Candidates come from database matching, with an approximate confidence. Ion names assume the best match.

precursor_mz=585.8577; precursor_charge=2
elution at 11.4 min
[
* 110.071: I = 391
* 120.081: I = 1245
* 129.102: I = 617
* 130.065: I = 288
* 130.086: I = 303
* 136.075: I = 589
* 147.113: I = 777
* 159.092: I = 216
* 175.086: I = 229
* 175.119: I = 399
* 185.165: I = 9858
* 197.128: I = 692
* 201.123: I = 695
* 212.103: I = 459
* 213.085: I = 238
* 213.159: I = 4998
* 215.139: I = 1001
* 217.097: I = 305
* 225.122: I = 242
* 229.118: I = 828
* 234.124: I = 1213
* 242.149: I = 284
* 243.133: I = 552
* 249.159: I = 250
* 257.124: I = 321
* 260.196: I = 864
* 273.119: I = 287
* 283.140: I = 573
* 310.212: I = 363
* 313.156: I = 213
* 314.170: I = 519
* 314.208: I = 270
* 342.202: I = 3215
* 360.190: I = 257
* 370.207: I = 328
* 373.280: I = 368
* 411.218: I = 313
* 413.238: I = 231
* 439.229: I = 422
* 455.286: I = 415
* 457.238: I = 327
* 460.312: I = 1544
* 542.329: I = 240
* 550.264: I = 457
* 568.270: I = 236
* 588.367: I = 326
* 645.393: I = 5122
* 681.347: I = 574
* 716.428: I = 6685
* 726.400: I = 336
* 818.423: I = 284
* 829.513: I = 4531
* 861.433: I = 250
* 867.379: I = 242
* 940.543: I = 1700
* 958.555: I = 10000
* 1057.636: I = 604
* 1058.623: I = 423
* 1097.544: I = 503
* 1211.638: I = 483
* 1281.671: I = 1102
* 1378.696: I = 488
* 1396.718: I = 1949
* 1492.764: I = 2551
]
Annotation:
129.102	y1-H2O
130.086	y1-NH3
147.113	y1
185.165	a2
201.123	int(SL)
213.159	b2
215.139	int(EL-CO)
225.122	int(EL-H2O)
229.118	int(VE)
242.149	int(LAG)
243.133	int(EL)
257.124	int(AGQ)
260.196	y2
273.119	int(GQS)
314.170	int(ELA)
314.208	a3
342.202	b3
370.207	int(LAGQ)
373.280	y3
413.238	int(VELA)
455.286	b4
460.312	y4
588.367	y5
645.393	y6
716.428	y7
829.513	y8
940.543	y9-H2O
958.555	y9
Proposed peptides:
#1 LVELAGQSLLK	0.99
Calculated monoisotopic mass: 1169.7020 Da
Matched intensity: 74%
Bonds covered: 9 of 10
Order taken from the database: L1-V2

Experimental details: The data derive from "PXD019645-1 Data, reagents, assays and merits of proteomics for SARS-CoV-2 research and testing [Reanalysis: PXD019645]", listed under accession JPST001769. Digestion enzyme: trypsin. Mass spectrometer used: Orbitrap Fusion Lumos.